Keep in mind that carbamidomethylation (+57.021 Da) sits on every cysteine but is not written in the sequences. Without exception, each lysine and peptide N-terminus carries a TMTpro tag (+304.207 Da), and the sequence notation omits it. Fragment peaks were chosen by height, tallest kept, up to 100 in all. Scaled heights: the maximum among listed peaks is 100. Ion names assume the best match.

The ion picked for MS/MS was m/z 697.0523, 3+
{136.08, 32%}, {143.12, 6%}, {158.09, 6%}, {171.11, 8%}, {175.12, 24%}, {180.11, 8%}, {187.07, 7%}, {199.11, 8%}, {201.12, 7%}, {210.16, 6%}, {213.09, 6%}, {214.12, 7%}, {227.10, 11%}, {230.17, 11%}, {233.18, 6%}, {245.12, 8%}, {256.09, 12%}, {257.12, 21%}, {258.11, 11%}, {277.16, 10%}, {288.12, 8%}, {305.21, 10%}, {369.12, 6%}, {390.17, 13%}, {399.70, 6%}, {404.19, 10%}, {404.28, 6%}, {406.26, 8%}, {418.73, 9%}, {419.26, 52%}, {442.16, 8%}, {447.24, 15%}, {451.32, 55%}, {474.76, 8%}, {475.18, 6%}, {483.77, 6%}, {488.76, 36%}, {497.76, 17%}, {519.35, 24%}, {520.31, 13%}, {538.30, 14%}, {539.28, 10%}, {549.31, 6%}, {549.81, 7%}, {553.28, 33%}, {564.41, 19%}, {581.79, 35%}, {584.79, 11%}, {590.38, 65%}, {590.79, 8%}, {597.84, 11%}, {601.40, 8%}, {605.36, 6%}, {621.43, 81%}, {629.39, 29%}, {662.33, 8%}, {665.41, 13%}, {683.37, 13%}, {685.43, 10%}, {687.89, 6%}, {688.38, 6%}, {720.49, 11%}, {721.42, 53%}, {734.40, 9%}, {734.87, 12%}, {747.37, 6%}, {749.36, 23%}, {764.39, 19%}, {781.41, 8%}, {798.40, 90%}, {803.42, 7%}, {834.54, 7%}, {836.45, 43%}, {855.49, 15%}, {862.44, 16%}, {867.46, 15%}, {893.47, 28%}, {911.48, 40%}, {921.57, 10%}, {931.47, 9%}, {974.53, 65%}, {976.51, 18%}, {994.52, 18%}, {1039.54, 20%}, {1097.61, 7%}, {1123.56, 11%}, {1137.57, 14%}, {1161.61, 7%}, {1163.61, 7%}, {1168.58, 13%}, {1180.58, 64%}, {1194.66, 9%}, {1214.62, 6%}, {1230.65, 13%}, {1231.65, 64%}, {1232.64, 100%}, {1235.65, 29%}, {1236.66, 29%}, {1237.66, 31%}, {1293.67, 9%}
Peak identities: 451.32 -> y1, 564.41 -> y2, 621.43 -> y3, 720.49 -> y4, 834.54 -> y5, 921.57 -> y6, 419.26 -> b1, 520.31 -> b2, 683.37 -> b3, 798.40 -> b4, 911.48 -> b5, 1039.54 -> b6, 1168.58 -> b7, 893.47 -> b5-H2O, 136.08 -> imm(Y), 305.21 -> whole tag
Proposed peptide: NTYDLQESNVGLK
Confidence in the match: very high, 99%
Runners-up: none in contention
Elemental formula: C79[13C]14H151N19[15N]4O30 | Mass error: +0.1 ppm | Bond coverage: 12 of 12 | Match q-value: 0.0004 | Protein: Septin-6 (Septin6, Q9R1T4) | Location: 84-96 | Observed mass: 2088.135 Da | Termini: one end was not made by the enzyme | Order not shown by the fragments: none

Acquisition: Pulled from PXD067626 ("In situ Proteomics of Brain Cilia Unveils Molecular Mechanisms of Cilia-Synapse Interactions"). The material is from Mus musculus. Experimental condition: extract: streptavidin-enriched biotinylated proteins; fraction: fraction 5. Digestion was done with trypsin. How were the ions fragmented? By HCD.